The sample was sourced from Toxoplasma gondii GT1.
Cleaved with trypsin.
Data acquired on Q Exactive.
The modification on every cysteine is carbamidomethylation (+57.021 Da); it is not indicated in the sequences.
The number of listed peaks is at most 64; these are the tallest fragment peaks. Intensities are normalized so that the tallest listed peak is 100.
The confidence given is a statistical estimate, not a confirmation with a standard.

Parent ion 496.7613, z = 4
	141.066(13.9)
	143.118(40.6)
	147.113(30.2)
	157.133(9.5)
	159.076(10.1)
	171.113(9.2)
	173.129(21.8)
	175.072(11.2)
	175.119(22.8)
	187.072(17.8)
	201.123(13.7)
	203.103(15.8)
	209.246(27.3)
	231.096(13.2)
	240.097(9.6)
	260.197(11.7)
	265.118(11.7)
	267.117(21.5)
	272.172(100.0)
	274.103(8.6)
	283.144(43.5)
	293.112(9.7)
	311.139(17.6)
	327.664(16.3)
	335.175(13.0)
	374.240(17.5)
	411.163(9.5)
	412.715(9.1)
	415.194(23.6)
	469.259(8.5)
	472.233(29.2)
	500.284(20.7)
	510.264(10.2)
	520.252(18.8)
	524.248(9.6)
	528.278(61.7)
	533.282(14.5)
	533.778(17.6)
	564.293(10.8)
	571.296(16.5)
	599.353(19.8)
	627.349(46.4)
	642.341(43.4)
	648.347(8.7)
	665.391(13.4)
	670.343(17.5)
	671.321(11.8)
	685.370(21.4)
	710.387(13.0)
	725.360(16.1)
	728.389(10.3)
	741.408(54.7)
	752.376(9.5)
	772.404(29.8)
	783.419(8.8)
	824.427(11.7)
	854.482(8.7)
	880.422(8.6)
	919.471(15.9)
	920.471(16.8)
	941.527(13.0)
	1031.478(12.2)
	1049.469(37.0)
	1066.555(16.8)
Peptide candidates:
1) ERELVTEGESIVAVHGMK | confident, 99%
Mods: none
Molecular formula: C84H142N24O29S
Explained intensity: 37%
Stretches of unproven order: E1-E3, G8-E9, G16-M17
Peak assignments:
y1	147.113
int GES	274.103
y3	335.175
b3	415.194
y4	472.233
a4	500.284
b4-18	510.264
b4	528.278
y11^2	564.293
y5	571.296
a5	599.353
b5	627.349
y6	642.341
y13-18^2	670.343
b6-18	710.387
b6	728.389
y7	741.408
y8	854.482
b17^2	919.471
y9	941.527